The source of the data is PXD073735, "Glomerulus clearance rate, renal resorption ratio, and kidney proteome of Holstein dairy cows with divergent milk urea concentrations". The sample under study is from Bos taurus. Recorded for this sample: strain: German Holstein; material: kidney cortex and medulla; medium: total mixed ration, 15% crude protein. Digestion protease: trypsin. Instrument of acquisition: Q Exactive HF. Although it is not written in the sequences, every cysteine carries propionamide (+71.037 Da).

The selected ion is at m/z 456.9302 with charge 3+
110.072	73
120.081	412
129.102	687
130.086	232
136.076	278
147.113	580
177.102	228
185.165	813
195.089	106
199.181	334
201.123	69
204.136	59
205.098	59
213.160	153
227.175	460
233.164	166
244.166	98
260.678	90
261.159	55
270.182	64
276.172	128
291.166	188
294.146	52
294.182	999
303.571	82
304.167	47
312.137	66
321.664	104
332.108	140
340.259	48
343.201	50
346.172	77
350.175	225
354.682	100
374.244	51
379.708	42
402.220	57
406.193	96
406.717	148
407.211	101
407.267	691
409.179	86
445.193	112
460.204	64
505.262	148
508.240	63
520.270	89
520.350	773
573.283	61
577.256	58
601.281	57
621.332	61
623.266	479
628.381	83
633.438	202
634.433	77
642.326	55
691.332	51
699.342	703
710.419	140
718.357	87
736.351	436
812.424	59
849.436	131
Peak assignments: 120.081 [imm. F]; 129.102 [y1-H2O]; 130.086 [y1-NH3]; 136.076 [imm. Y]; 147.113 [y1]; 199.181 [internal LL-CO]; 204.136 [y3^2+]; 227.175 [internal LL]; 233.164 [internal LF-CO]; 260.678 [y4^2+]; 261.159 [internal LF]; 276.172 [y2-H2O]; 294.182 [y2]; 312.137 [b5^2+]; 332.108 [internal DTD]; 340.259 [internal LLI]; 374.244 [internal ILF]; 407.267 [y3]; 445.193 [internal DTDL]; 460.204 [internal KDTD]; 508.240 [b4]; 520.350 [y4]; 623.266 [b5]; 633.438 [y5]; 736.351 [b6]; 849.436 [b7]
Peptide candidates:
#1 YKDTDLLILFK 99%
Mods: none; Elemental formula: C66H105N13O18; Calculated monoisotopic mass: 1367.7701 Da; Matched intensity: 61%; Taxon: Bos taurus